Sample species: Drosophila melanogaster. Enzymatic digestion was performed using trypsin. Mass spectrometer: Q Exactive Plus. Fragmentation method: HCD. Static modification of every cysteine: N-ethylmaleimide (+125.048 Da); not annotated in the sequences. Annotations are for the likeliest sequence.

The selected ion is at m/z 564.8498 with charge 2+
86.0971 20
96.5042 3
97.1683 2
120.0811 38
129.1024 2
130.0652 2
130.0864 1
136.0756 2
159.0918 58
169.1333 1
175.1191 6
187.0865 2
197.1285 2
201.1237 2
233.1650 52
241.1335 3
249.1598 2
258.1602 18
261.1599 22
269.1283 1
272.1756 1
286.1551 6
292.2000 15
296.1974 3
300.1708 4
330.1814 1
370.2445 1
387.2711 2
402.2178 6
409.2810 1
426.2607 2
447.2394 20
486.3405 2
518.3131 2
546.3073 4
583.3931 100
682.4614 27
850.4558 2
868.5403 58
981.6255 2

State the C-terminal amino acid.
R, arginine.

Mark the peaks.
Imm-L/I 86.10
Imm-F 120.08
Imm-W 159.09
internal-VP-CO 169.13
y_1 175.12
internal-VP 197.13
a_2 233.17
internal-WV-CO 258.16
b_2 261.16
internal-LW-CO 272.18
internal-WV 286.16
y_5++ 292.20
internal-VPV 296.20
internal-LW 300.17
y_3-NH3 370.24
y_3 387.27
internal-PVVL 409.28
y_7-NH3++ 426.26
b_3 447.24
y_4 486.34
a_4 518.31
b_4 546.31
y_5 583.39
y_6 682.46
y_7 868.54
y_8 981.63

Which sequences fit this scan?
FLWVPVVLR
Probability correct: 0.99

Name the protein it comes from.
Equilibrative nucleoside transporter 2, isoform A (Ent2, Q9VMB6), residues 358 to 366.

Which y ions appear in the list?
y1, y3, y4, y5, y6, y7 and y8.

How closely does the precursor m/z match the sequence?
m/z calculated: 564.8500. Resulting error: -0.4 ppm.